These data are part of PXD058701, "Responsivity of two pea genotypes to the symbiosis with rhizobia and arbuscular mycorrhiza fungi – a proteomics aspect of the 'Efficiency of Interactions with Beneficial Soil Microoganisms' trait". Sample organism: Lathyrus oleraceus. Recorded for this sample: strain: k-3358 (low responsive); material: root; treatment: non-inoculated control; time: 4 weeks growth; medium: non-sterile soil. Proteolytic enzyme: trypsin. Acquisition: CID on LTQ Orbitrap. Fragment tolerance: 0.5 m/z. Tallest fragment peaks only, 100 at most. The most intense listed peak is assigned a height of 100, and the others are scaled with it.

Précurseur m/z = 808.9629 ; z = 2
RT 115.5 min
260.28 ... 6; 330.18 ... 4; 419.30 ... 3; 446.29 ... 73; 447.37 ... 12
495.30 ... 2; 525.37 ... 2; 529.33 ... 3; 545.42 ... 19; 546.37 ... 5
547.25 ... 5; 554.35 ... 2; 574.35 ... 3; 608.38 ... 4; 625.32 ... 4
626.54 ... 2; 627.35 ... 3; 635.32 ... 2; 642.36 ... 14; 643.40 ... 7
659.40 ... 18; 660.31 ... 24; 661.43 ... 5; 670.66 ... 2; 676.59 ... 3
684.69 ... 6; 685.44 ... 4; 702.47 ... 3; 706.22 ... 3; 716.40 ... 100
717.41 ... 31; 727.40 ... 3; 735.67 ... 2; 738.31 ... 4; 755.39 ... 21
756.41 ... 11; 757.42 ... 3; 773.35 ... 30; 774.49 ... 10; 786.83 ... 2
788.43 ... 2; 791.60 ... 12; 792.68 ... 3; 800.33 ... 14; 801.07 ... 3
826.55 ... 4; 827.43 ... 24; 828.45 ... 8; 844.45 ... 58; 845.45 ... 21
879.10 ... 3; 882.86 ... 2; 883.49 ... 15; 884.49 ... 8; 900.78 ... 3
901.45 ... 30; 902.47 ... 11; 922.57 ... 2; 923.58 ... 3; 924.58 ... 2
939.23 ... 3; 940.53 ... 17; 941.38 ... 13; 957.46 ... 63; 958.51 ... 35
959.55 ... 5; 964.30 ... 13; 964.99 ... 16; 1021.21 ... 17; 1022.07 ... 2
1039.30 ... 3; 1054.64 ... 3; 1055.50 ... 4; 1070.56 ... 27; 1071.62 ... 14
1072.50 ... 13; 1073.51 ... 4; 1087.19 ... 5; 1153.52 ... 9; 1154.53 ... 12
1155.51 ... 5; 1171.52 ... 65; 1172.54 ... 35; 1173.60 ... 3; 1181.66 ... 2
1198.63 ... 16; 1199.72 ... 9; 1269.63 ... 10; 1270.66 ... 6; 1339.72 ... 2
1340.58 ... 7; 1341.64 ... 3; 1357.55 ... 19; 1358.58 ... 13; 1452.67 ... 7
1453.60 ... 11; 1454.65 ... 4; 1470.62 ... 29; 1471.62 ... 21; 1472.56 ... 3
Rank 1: FTVAQLIQGNVWLK
Match confidence: secure, 99%
Mods: none | Calculated monoisotopic mass: 1615.9086 Da | Mass error: +1.6 ppm | Cleavages seen: 11 of 13 | Precursor neutral mass: 1615.911 Da
Annotated peaks:
m/z 260.28: y2
m/z 330.18: b3-H2O
m/z 419.30: b4
m/z 446.29: y3
m/z 447.37: y3 iso1
m/z 529.33: b5-H2O
m/z 545.42: y4
m/z 546.37: y4 iso1
m/z 547.25: b5
m/z 635.32: y11 2+
m/z 642.36: b6-H2O or y5-NH3
m/z 659.40: y5
m/z 660.31: b6
m/z 661.43: b6 iso1
m/z 716.40: y6
m/z 717.41: y6 iso1
m/z 755.39: b7-H2O
m/z 773.35: b7
m/z 774.49: b7 iso1
m/z 827.43: y7-NH3
m/z 828.45: y7-NH3 iso1
m/z 844.45: y7
m/z 845.45: y7 iso1
m/z 883.49: b8-H2O
m/z 884.49: b8-H2O iso1
m/z 901.45: b8
m/z 902.47: b8 iso1
m/z 940.53: b9-H2O or y8-NH3
m/z 957.46: y8
m/z 1055.50: b10-NH3
m/z 1070.56: y9
m/z 1071.62: y9 iso1
m/z 1153.52: b11-H2O
m/z 1154.53: b11-NH3
m/z 1155.51: b11-NH3 iso1
m/z 1171.52: b11
m/z 1172.54: b11 iso1
m/z 1181.66: y10-NH3
m/z 1198.63: y10
m/z 1199.72: y10 iso1
m/z 1269.63: y11
m/z 1270.66: y11 iso1
m/z 1339.72: b12-H2O
m/z 1340.58: b12-NH3
m/z 1341.64: b12-NH3 iso1
m/z 1357.55: b12
m/z 1358.58: b12 iso1
m/z 1470.62: b13
m/z 1471.62: b13 iso1